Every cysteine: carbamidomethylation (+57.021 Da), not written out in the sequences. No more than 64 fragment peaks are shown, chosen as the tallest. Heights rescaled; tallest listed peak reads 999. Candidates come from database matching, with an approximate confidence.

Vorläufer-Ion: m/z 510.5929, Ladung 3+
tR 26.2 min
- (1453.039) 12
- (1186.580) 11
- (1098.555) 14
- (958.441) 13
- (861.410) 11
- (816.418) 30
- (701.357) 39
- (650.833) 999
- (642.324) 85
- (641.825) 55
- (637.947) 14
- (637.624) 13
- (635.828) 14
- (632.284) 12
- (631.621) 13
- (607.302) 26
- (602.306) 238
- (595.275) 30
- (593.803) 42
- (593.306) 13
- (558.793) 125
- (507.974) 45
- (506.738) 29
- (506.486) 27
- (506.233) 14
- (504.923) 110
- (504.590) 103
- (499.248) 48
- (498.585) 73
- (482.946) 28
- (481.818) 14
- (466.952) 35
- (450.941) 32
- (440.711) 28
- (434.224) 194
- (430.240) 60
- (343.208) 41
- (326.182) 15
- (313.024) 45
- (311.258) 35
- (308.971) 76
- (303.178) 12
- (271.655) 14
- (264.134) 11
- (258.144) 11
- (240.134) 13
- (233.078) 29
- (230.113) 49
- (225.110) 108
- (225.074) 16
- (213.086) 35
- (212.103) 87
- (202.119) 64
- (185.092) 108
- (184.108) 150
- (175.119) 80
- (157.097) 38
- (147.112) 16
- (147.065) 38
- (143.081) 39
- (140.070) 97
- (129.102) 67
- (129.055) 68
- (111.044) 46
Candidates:
1. QTPSGSREGSLSPAR (confidence 0.99)
Modifications: none | Chemical formula: C61H104N22O24 | Theoretical neutral mass: 1528.7594 Da | From protein: F-box only protein 42 (FBXO42, Q6P3S6) | Taxon: Homo sapiens | Residues whose order the peaks leave open: G5-R7, E8-L11, P13-A14
Explained peaks:
- 157.097: int PS-CO
- 175.119: y1
- 185.092: int PS
- 202.119: a2
- 212.103: b2-H2O
- 213.086: b2-NH3
- 230.113: b2
- 240.134: int GSL-H2O
- 258.144: int GSL
- 326.182: y3-NH3
- 343.208: y3
- 430.240: y4
- 434.224: y13^3+
- 504.590: parent-H2O^3+
- 504.923: parent-H2O^3+ 13C
- 558.793: y11^2+
- 593.306: y12-H2O^2+
- 602.306: y12^2+
- 641.825: y13-H2O^2+
- 642.324: y13-NH3^2+
- 650.833: y13^2+
- 701.357: y14^2+
- 816.418: y8
- 1098.555: y11-H2O
- 1186.580: y12-NH3

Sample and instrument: Sample from Homo sapiens. enzyme=trypsin. Fragmentation was done with HCD.